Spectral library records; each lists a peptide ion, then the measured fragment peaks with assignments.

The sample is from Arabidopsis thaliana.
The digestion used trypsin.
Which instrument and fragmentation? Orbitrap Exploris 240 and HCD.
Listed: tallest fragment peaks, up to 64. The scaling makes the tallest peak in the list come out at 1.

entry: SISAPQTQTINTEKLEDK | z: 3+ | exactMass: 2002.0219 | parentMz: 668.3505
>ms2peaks
115.087 ... 0.03
129.102 ... 0.05 = y1-H2O
131.082 ... 0.03
145.061 ... 0.06
147.113 ... 0.05 = y1
173.129 ... 1.00 = a2
175.119 ... 0.04
198.124 ... 0.03 = int. PQ-CO
199.073 ... 0.05
201.124 ... 0.25 = b2
213.087 ... 0.04
214.083 ... 0.07
217.082 ... 0.06
226.119 ... 0.17 = int. PQ
232.094 ... 0.07
262.140 ... 0.07 = y2
270.145 ... 0.11 = b3-H2O
288.157 ... 0.06 = b3
300.120 ... 0.03
318.131 ... 0.04
325.115 ... 0.03
327.168 ... 0.05 = int. PQT
341.183 ... 0.05 = b4-H2O
343.125 ... 0.06
347.204 ... 0.05
361.137 ... 0.03
426.164 ... 0.04
436.747 ... 0.04
437.251 ... 0.05
444.173 ... 0.10
446.273 ... 0.03
455.227 ... 0.03 = int. PQTQ
462.186 ... 0.05
485.720 ... 0.03
487.770 ... 0.03
504.268 ... 0.03 = y4
543.282 ... 0.03
547.320 ... 0.05
548.952 ... 0.09
586.807 ... 0.03
632.364 ... 0.03 = y5
658.830 ... 0.08
660.412 ... 0.05
710.371 ... 0.04 = y12++
765.889 ... 0.03 = y13-NH3++
775.431 ... 0.03
776.437 ... 0.03
805.409 ... 0.04
813.925 ... 0.08 = y14-H2O++
814.424 ... 0.10 = y14-H2O++ iso1
822.928 ... 0.45 = y14++
858.446 ... 0.04 = y15++
872.487 ... 0.40
873.489 ... 0.67
901.963 ... 0.12 = y16++
973.536 ... 0.06
974.536 ... 0.14
976.502 ... 0.09 = y8
990.497 ... 0.04
1089.583 ... 0.04 = y9
1103.582 ... 0.03
1190.627 ... 0.07 = y10
1318.688 ... 0.03 = y11
1419.737 ... 0.08 = y12
P(correct): 0.99

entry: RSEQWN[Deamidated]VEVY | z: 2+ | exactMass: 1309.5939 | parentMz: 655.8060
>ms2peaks
110.072 ... 0.22
114.498 ... 0.05
120.081 ... 0.35
129.067 ... 0.04
129.103 ... 0.35
130.065 ... 0.14
130.087 ... 0.10
136.076 ... 0.71 = Y immonium
147.113 ... 0.24
155.082 ... 0.07
157.097 ... 0.06
157.135 ... 0.05
159.092 ... 0.12 = W immonium
165.055 ... 0.14
169.098 ... 0.04
169.134 ... 0.05
171.113 ... 0.04
173.093 ... 0.05
173.129 ... 0.05
175.119 ... 0.17
182.082 ... 0.46 = y1
183.114 ... 0.07
185.093 ... 0.05
185.165 ... 0.21
187.144 ... 0.05
191.119 ... 0.15
201.124 ... 0.17 = int. VE-CO
207.114 ... 0.05
210.026 ... 0.40
211.144 ... 0.04
212.022 ... 0.05
213.160 ... 0.09
219.114 ... 0.09
226.119 ... 0.05
226.590 ... 0.19
229.118 ... 0.13 = int. VE
234.147 ... 0.06
242.115 ... 0.05
242.150 ... 0.05
262.151 ... 0.04
267.117 ... 0.06
270.112 ... 0.04
281.152 ... 0.16 = y2
356.196 ... 0.08
373.186 ... 0.05 = b3
401.681 ... 0.08 = b6++
428.199 ... 0.04
501.248 ... 0.15 = b4
627.397 ... 0.23
687.330 ... 0.08 = b5
740.354 ... 0.04
802.349 ... 0.48 = b6
880.399 ... 0.13
882.401 ... 0.04
901.418 ... 0.23 = b7
965.492 ... 0.05
984.496 ... 0.10
1002.470 ... 0.14 = a8
1030.461 ... 1.00 = b8
1094.536 ... 0.04
1098.535 ... 0.06
1101.548 ... 0.08
1129.531 ... 0.14 = b9
1130.553 ... 0.06
P(correct): 0.99